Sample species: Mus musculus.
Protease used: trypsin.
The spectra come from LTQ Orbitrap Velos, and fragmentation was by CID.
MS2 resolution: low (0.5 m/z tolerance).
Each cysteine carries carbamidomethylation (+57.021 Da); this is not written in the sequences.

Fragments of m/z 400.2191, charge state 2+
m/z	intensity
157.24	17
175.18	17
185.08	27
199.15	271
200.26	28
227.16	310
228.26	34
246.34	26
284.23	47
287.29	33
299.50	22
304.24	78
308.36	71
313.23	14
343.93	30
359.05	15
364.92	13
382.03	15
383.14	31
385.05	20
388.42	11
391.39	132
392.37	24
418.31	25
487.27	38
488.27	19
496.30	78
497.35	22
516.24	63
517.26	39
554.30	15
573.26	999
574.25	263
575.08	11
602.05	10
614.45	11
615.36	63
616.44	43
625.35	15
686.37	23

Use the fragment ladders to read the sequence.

At charge 2+, a precursor m/z of 400.2191 gives a neutral mass of 798.424 Da.

y series, reading in from the C-terminus, initial value water plus a proton (19.018):
y1 175.18: +156.16 = R
y2 304.24: +129.06 = E
y4 516.24: +212.00 = a gap that fits D + P, or L/I + V (order open)
y5 573.26: +57.02 = G
y6 686.37: +113.11 = L/I
From the last y ion up to MH+: 113.06 = L/I

b ions in order from the N-terminus, measured from a proton (1.007):
b2 227.16: +226.15 = a gap that fits E + P, or L/I + L/I (order open)
b3 284.23: +57.07 = G
b5 496.30: +212.07 = a gap that fits D + P, or L/I + V (order open)
b6 625.35: +129.05 = E
Last b ion to whole peptide (MH+, less water): 156.07 = R

From these steps alone: LLG{212.07}ER. Mass does not tell L from I, so L stands for either.

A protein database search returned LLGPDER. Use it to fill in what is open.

Gap 212.07 -> PD (212.080)
Calculated mass 798.424 Da; observed 798.424 Da.

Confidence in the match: 98%
Fragment ions:
  573.26 y5
  227.16 b2
  199.15 a2
  574.25 y5 iso1
  391.39 parent-H2O^2
  496.30 b5
  304.24 y2
  516.24 y4
  284.23 b3
  686.37 y6
  497.35 b5 iso1
  175.18 y1
  625.35 b6